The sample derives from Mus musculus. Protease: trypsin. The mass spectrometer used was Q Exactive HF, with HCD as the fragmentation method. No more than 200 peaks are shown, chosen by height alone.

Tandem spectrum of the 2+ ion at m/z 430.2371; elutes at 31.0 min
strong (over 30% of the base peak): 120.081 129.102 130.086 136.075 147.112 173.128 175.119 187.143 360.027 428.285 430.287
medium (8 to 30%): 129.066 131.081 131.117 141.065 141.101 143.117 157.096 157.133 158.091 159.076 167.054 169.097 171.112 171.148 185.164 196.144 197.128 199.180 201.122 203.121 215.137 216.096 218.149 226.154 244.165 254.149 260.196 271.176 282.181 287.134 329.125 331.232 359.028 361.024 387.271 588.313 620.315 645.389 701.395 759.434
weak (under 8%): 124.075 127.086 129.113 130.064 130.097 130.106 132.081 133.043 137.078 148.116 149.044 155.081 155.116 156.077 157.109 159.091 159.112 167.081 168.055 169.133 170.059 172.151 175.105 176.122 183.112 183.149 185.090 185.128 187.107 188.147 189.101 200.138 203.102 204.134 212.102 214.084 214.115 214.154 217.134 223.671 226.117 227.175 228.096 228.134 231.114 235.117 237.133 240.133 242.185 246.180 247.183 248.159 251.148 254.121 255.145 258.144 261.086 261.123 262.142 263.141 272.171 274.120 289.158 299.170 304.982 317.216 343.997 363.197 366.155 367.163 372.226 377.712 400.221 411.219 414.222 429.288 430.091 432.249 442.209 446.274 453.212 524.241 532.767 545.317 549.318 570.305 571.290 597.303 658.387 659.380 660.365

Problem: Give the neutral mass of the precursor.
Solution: The neutral mass is 858.460 Da, from (m/z − 1.00728) × 2.

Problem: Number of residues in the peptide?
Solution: Residues: 8.

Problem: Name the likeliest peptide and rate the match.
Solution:
1. GTLC(cam)PALK [0.99]

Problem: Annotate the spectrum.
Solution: 129.102 = y1-H2O | 130.086 = y1-NH3 | 131.081 = a2 | 133.043 = imm C(cam) | 141.065 = b2-H2O | 147.112 = y1 | 148.116 = y1 isotope | 159.076 = b2 | 242.185 = y2-H2O | 244.165 = a3 | 254.149 = b3-H2O | 260.196 = y2 | 282.181 = int PAL | 329.125 = int C(cam)PA | 331.232 = y3 | 428.285 = y4 | 429.288 = y4 isotope | 442.209 = int LC(cam)PA | 571.290 = y5-NH3 | 588.313 = y5 | 701.395 = y6

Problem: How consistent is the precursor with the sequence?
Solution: By calculation the m/z is 430.2389, which means an error of -4.3 ppm.

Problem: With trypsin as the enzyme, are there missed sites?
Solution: Count: 0.

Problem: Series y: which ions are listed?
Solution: y1, y2, y3, y4, y5 and y6.

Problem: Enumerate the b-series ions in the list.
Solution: b2.